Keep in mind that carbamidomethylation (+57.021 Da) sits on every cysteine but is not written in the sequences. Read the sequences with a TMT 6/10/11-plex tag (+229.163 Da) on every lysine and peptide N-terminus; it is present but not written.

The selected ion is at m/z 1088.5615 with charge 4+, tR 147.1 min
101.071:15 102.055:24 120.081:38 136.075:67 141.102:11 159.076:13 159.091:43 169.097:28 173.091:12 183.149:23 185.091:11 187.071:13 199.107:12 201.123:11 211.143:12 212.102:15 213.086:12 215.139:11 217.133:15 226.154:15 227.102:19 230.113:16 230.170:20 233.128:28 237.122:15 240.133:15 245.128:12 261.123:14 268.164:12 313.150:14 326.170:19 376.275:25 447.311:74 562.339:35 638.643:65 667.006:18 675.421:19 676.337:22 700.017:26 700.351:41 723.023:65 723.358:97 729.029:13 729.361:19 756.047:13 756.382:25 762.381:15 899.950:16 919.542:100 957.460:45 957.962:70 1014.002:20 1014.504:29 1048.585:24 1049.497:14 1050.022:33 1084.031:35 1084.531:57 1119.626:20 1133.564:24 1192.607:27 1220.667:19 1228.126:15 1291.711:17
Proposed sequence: VKVENHY[Phospho]DFQDIASVVALTQTYATAEPFIDAK (90%)
Elemental formula: C187[13C]12H308N42[15N]3O61P
Calculated monoisotopic mass: 4350.2434 Da
Mass error: -6.1 ppm
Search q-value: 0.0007
Protein: Synapsin-2 (Syn2, Q64332)
Neutral mass: 4350.217 Da
Order not fixed by the main ion series: V1-D8, F9-Q10, V15-Y22, P27-F28
Peak annotations:
ion	m/z
y6	919.542
y2	447.311
b11++ isotope	957.962
imm(Y)	136.075
b11+++	638.643
b14-NH3++	1084.531
b11++	957.460
b13+++ isotope	700.351
imm(F)	120.081
b14-H2O++	1084.031
y3	562.339
b12++ isotope	1014.504
b13+++	700.017
y1	376.275
y7	1048.585
b15-H2O++	1133.564
imm(E)	102.055
b12+++	676.337
intact tag	230.170
y8	1119.626
b12++	1014.002
b14+++ isotope	729.361
y9	1220.667
EP internal	227.102
y4	675.421
y10	1291.711
TQ internal	230.113
b10++	899.950
PF-CO internal	217.133
b8++	762.381
imm(Q)	101.071
TQ-H2O internal	212.102
b14+++	729.029
AS internal	159.076
DA internal	187.071
PF internal	245.128
AT internal	173.091
EP-CO internal	199.107
LT internal	215.139

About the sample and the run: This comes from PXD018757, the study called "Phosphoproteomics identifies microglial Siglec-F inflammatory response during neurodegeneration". Sample source (organism): Mus musculus. Cleavage enzyme: trypsin. The data were collected using HCD fragmentation.